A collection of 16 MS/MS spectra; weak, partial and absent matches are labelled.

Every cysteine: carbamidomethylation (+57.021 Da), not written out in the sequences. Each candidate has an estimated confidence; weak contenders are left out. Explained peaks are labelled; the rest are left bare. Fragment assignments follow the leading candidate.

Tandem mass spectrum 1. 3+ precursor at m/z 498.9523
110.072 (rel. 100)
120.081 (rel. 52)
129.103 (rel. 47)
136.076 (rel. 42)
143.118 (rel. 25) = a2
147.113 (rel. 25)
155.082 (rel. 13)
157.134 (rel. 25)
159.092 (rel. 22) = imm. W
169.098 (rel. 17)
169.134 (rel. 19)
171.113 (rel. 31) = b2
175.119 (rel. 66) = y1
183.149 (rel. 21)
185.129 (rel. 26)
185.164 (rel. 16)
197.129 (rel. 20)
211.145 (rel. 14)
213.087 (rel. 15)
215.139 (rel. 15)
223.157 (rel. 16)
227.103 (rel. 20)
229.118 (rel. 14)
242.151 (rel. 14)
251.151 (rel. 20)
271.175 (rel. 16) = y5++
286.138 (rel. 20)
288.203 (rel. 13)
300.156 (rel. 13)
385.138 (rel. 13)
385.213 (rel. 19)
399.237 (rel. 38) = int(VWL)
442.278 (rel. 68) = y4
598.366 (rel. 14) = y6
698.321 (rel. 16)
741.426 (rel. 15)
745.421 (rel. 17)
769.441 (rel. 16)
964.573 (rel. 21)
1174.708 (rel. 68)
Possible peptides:
1) VAVWLAEQGVPAVR, probability 90%
Calculated monoisotopic mass: 1493.8354 Da | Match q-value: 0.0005 | Neutral mass: 1493.835 Da

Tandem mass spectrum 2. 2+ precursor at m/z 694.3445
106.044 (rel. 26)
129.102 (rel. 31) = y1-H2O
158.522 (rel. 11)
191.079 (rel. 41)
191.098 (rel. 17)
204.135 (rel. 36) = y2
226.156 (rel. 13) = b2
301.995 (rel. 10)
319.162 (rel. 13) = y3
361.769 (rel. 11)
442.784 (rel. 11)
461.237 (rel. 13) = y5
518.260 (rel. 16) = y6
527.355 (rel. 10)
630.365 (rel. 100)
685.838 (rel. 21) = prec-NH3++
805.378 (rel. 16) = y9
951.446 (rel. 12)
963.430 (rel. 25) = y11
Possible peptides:
1) KPGAAGTTGEGAADGK, probability 90%
Calculated monoisotopic mass: 1386.6739 Da | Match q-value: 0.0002 | Neutral mass: 1386.674 Da

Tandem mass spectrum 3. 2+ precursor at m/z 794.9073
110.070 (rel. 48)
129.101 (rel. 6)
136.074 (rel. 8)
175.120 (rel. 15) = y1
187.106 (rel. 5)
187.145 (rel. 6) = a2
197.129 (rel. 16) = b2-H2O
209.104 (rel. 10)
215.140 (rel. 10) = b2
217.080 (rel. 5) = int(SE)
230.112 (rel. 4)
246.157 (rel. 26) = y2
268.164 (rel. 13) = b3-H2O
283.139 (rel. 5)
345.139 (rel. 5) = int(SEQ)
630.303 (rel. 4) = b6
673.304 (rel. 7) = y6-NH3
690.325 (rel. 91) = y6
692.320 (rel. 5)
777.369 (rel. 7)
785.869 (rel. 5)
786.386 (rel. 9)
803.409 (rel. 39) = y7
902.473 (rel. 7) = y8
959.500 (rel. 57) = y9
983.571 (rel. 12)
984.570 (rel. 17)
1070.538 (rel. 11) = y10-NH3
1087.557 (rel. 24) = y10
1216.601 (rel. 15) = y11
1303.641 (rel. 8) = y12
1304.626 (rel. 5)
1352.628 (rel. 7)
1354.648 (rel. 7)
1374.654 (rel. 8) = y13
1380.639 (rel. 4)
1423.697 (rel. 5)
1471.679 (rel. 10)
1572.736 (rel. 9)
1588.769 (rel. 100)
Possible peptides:
1) ITASEQGVIPMTDAR, probability 99%
Calculated monoisotopic mass: 1587.7927 Da | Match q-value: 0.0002 | Neutral mass: 1587.800 Da

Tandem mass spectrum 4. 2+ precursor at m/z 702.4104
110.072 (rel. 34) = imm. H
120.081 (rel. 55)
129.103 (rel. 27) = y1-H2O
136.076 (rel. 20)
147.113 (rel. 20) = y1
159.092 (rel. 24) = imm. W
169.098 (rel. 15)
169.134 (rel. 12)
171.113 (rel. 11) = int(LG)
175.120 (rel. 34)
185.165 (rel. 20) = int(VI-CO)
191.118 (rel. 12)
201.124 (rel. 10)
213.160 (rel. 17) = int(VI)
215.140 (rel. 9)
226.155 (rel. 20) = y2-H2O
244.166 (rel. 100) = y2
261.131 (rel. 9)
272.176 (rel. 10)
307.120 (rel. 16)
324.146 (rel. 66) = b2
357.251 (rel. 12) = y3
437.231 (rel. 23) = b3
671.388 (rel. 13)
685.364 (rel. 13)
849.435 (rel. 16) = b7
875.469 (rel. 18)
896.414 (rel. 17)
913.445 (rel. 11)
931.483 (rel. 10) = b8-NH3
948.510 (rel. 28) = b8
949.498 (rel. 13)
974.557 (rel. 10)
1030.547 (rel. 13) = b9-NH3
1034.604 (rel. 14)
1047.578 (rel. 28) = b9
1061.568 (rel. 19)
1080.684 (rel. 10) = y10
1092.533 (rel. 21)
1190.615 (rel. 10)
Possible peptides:
1) WHLQLGNVVIPK, probability 99%
Calculated monoisotopic mass: 1402.8085 Da | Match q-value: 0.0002 | Neutral mass: 1402.806 Da

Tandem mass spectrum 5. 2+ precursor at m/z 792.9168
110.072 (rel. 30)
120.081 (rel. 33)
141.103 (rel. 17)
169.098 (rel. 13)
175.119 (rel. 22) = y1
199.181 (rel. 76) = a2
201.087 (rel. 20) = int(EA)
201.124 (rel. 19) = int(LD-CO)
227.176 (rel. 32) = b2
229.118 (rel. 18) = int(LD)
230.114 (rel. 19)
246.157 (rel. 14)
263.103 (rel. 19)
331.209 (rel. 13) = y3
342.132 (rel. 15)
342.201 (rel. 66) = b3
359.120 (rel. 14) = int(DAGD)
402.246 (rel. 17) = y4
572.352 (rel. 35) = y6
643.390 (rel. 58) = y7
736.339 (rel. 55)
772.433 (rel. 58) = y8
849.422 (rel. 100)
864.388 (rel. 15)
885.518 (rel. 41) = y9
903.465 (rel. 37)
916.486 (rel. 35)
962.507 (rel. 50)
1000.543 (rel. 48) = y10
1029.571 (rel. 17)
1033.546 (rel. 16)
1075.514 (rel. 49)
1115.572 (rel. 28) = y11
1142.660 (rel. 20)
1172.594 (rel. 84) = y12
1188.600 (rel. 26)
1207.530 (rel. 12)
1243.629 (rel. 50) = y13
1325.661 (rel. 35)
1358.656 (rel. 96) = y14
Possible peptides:
1) LLDAGDDLEAGLAGVR, probability 99%
Calculated monoisotopic mass: 1583.8155 Da | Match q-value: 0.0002 | Neutral mass: 1583.819 Da

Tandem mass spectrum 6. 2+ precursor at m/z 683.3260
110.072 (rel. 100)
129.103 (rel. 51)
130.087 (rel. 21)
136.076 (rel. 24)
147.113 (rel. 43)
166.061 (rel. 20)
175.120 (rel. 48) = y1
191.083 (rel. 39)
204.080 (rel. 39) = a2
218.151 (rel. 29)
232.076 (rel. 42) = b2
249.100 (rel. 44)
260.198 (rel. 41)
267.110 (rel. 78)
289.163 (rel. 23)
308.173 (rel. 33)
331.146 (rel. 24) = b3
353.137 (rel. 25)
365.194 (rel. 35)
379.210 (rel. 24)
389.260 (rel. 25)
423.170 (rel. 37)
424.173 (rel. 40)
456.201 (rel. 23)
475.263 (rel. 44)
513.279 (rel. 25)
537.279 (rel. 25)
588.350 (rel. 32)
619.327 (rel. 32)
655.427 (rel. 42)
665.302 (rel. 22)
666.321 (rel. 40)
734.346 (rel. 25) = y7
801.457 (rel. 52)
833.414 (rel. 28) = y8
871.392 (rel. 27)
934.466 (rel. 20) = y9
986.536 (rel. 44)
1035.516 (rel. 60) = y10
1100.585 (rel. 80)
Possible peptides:
1) CAVTTVEQSSGAR, probability 99%
Calculated monoisotopic mass: 1364.6354 Da | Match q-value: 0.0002 | Neutral mass: 1364.637 Da

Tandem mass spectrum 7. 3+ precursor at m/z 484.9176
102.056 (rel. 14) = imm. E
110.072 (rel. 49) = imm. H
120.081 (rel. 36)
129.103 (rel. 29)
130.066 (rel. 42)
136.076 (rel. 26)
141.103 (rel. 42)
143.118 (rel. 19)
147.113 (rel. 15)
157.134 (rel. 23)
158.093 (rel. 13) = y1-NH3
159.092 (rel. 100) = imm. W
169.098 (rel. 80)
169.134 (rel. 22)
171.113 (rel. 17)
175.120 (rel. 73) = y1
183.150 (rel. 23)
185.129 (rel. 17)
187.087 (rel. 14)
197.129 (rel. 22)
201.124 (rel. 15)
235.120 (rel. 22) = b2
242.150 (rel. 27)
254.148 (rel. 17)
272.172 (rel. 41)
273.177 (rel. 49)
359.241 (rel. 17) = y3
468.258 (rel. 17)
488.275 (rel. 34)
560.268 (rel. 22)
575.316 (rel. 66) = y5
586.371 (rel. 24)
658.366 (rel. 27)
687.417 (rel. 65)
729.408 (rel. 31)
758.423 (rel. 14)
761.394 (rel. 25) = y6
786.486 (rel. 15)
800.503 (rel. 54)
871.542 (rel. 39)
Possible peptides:
1) HPATVWWSEIAR, probability 99%
Calculated monoisotopic mass: 1451.7310 Da | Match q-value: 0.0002 | Neutral mass: 1451.731 Da

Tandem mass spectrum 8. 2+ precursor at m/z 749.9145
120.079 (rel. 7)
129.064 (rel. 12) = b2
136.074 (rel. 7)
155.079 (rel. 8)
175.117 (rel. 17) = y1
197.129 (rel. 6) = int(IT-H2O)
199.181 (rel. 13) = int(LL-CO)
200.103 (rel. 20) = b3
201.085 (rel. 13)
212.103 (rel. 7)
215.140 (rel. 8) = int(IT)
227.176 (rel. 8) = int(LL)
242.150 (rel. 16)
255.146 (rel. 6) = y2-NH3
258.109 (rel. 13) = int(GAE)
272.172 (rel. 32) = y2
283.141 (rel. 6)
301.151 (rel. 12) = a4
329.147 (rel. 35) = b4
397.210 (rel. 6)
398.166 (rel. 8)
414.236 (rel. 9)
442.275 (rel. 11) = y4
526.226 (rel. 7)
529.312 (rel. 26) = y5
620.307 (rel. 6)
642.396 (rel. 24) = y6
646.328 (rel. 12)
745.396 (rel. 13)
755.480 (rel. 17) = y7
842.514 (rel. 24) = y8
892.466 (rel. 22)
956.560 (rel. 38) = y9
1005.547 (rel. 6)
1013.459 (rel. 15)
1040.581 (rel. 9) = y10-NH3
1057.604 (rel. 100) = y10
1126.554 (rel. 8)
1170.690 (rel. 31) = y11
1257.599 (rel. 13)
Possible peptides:
1) AGAEITNSLLSGIPR, probability 99%
Calculated monoisotopic mass: 1497.8151 Da | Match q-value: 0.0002 | Neutral mass: 1497.814 Da

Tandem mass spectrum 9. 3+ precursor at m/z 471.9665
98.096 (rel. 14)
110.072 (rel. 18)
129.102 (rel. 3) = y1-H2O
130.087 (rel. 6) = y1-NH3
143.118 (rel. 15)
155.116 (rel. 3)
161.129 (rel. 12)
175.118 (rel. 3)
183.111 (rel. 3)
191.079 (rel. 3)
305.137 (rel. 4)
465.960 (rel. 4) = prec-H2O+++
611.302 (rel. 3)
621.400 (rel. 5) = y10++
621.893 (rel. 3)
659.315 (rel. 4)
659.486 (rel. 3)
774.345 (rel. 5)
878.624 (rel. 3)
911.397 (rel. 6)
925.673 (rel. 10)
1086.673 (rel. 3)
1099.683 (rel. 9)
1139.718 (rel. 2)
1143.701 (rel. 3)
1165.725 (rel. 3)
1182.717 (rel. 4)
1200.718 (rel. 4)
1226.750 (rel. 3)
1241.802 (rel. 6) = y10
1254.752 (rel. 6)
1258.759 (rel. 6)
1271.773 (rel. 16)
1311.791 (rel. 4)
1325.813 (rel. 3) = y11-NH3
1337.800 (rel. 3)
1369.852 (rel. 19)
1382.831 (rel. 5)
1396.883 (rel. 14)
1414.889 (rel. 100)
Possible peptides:
1) ATQTTLIRRLIK, probability 60%
Neutral mass: 1412.878 Da

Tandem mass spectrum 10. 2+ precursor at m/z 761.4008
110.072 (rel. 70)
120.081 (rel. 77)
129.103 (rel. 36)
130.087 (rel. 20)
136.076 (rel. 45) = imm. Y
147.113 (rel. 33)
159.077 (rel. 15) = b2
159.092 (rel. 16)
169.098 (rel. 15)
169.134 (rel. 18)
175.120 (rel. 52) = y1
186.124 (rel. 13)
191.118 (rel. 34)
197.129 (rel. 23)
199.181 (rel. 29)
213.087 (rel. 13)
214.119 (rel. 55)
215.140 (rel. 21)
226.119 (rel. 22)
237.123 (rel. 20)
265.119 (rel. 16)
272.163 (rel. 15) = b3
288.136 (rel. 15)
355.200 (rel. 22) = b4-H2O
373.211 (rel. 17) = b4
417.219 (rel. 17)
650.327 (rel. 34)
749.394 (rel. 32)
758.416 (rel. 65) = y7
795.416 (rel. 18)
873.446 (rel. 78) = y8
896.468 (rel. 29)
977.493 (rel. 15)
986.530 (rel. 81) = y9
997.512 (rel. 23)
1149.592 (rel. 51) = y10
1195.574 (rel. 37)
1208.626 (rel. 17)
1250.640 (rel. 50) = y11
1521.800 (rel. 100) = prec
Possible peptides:
1) SAITYLDGENGILR, probability 99%
Calculated monoisotopic mass: 1520.7835 Da | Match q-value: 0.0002 | Neutral mass: 1520.787 Da

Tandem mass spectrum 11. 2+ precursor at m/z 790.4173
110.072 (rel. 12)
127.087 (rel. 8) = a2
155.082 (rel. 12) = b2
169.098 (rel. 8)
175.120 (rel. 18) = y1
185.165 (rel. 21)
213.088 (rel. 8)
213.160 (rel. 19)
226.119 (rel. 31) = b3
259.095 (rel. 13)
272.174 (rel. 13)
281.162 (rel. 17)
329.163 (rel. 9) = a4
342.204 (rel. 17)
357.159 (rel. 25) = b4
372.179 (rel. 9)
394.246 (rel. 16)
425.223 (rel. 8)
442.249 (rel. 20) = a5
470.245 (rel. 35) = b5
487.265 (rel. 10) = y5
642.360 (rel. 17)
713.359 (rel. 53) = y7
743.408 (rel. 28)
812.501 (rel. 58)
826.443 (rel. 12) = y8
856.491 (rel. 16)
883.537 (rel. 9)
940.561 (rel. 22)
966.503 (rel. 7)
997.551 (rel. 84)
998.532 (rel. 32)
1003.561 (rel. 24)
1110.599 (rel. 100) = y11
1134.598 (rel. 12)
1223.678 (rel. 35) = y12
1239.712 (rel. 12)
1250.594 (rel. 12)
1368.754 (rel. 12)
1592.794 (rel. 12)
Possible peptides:
1) GPAMIIGNLPEGSPAR, probability 99%
Calculated monoisotopic mass: 1578.8188 Da | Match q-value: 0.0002 | Neutral mass: 1578.820 Da

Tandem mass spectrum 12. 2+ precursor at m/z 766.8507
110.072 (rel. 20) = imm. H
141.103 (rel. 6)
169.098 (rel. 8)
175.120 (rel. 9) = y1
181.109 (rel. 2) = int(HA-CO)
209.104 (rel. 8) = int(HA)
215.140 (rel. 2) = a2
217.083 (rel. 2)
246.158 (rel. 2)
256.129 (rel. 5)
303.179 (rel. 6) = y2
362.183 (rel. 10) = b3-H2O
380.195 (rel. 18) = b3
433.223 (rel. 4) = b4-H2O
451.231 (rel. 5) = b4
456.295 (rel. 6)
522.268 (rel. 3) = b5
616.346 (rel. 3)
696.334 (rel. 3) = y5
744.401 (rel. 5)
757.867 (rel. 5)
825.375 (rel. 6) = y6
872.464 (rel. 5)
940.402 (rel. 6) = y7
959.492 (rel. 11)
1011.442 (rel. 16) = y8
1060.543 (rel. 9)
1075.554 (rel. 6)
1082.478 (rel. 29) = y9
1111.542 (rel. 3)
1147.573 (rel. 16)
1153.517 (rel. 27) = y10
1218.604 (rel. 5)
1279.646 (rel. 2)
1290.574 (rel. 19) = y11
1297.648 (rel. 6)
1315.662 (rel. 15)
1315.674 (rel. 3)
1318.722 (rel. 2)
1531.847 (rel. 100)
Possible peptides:
1) ELHAAADETYEQR, probability 99%
Calculated monoisotopic mass: 1531.6903 Da | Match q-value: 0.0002 | Neutral mass: 1531.687 Da

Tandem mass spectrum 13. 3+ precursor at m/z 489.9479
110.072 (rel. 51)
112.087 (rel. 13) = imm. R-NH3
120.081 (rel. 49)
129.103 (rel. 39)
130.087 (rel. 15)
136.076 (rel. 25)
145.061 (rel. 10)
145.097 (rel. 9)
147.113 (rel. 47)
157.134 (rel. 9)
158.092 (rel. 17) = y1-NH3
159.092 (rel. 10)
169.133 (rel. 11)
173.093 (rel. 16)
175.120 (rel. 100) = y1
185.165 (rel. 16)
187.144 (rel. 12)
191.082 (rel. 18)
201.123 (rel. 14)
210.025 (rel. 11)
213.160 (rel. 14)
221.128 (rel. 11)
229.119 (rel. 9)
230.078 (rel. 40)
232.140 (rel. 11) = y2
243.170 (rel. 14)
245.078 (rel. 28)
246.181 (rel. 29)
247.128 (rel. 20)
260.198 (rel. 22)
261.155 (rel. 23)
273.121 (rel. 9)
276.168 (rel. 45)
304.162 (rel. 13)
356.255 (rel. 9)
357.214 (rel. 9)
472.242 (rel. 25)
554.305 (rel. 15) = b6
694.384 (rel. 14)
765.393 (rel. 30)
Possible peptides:
1) RAASPAILVLEDGR, probability 60%
Neutral mass: 1466.822 Da

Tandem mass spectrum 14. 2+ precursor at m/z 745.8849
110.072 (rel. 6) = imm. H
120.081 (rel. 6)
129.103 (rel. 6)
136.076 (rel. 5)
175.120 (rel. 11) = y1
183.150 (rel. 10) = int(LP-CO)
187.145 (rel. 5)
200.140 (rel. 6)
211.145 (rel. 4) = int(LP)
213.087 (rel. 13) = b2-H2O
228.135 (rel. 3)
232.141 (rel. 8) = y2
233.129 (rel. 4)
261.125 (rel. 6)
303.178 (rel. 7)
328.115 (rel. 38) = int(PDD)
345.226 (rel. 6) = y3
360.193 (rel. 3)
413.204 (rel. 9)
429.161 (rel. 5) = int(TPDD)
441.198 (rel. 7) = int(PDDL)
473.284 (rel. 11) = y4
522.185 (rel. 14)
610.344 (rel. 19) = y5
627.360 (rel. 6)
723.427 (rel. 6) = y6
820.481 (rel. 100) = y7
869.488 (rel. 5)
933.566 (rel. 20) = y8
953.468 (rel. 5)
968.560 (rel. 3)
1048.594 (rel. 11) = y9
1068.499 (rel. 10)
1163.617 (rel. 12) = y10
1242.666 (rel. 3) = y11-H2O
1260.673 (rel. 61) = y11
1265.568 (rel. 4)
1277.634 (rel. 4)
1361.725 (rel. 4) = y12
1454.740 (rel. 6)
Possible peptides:
1) (ac)-STPDDLPLHQIGR, probability 99%
Calculated monoisotopic mass: 1489.7525 Da | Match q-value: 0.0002 | Neutral mass: 1489.755 Da

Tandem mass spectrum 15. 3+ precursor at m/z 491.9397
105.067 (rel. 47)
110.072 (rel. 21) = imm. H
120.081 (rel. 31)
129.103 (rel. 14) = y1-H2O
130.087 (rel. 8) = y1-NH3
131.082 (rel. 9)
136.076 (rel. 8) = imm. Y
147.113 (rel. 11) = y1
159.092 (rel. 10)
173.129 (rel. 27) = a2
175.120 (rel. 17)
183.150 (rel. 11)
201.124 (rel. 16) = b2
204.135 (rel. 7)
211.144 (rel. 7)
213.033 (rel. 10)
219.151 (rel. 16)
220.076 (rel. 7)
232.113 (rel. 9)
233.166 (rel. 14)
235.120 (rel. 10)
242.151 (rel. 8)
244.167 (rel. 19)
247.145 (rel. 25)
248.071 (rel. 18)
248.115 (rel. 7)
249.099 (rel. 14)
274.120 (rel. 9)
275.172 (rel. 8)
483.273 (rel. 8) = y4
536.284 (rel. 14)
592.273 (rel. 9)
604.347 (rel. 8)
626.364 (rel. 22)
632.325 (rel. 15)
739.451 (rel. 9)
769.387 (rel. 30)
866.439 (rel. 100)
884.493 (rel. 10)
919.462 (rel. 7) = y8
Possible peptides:
1) SLLQLTTAYHQAK, probability 90%
Calculated monoisotopic mass: 1472.7987 Da | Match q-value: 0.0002 | Neutral mass: 1472.797 Da

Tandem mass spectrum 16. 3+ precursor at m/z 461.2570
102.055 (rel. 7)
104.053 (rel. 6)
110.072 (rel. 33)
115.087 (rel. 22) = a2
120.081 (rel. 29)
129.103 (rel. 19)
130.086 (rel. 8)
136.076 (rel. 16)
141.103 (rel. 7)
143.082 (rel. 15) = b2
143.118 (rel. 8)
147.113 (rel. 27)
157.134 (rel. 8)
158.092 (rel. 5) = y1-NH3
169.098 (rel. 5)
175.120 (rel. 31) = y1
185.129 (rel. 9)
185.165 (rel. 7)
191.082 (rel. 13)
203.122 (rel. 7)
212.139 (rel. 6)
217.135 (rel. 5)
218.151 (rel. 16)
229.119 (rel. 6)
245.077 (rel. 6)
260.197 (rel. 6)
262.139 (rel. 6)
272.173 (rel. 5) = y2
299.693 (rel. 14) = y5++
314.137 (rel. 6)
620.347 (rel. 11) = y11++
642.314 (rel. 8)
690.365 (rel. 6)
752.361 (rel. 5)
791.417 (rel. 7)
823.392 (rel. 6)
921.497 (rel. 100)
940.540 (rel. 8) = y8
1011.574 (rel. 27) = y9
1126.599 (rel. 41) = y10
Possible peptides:
1) AALDALNDIGRPR, probability 99%
Calculated monoisotopic mass: 1380.7474 Da | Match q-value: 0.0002 | Neutral mass: 1380.749 Da

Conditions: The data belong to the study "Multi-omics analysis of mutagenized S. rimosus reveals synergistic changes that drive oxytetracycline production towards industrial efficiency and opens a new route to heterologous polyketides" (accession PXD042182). The sample was sourced from Streptomyces rimosus subsp. rimosus. Digest: trypsin. MS used: Q Exactive HF. The software merged each recognised isotope cluster into one peak at charge 1.